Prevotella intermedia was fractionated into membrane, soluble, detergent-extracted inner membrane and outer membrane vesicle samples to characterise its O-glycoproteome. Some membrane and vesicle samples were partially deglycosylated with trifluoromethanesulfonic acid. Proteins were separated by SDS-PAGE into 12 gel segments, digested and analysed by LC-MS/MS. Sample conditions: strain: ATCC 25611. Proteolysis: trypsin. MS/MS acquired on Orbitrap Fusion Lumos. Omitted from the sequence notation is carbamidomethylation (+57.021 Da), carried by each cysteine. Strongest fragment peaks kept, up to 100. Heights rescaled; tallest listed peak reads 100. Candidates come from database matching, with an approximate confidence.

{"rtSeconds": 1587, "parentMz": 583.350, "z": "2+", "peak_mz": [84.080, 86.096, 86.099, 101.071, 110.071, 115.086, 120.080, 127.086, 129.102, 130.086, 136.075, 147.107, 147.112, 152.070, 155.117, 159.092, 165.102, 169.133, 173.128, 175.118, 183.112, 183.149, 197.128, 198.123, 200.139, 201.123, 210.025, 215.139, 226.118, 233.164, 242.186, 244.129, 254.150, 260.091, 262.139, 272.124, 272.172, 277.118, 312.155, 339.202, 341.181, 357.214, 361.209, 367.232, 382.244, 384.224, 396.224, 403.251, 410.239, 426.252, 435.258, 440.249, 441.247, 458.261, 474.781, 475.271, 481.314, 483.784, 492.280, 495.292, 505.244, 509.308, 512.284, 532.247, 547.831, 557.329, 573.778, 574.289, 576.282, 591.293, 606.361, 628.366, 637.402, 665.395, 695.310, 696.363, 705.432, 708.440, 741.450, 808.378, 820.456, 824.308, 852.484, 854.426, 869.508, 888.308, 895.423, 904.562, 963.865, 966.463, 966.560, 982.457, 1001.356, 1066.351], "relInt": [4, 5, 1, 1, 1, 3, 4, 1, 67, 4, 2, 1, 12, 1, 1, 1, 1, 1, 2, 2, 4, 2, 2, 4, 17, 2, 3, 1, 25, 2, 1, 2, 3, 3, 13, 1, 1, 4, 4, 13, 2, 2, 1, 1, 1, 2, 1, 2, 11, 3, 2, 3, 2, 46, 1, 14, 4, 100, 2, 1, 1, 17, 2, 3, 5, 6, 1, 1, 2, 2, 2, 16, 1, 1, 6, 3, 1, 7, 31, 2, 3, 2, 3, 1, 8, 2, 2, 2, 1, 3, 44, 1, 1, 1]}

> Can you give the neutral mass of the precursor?
A neutral mass of 1164.685 Da follows from (m/z − 1.00728) × 2.

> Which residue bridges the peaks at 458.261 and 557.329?
Taking the difference yields 99.068, in agreement with valine (V), residue mass 99.068.

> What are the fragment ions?
Imm-K-NH3 at 84.080 | Imm-L/I at 86.096 | Imm-Q at 101.071 | y1-H2O at 129.102 | y1-NH3 at 130.086 | y1 at 147.112 | int VP-CO at 169.133 | b2-NH3 at 183.112 | int VP at 197.128 | int PQ-CO at 198.123 | b2 at 200.139 | int PQ at 226.118 | y2-H2O at 244.129 | y2 at 262.139 | int PVD at 312.155 | int PQL at 339.202 | y3 at 361.209 | int AVPV at 367.232 | b8 2+ at 403.251 | int PQLA at 410.239 | y8-H2O 2+ at 426.252 | y8 2+ at 435.258 | y4-H2O at 440.249 | y4 at 458.261 | y9-H2O 2+ at 474.781 | y9-NH3 2+ at 475.271 | y9 2+ at 483.784 | int PQLAV at 509.308 | y10 2+ at 547.831 | y5 at 557.329 | int PQLAVP at 606.361 | y6 at 628.366 | b7 at 708.440 | y7 at 741.450 | y8-NH3 at 852.484 | y8 at 869.508 | b9 at 904.562 | y9 at 966.560

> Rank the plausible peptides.
AKPQLAVPVDK, confident
Probable co-eluting peptide: VTASIYGGENR (2+), giving y1 at 175.118 | b2 at 201.123 | y5 at 532.247 | y6 at 695.310 | y8 at 895.423 | y9 at 966.463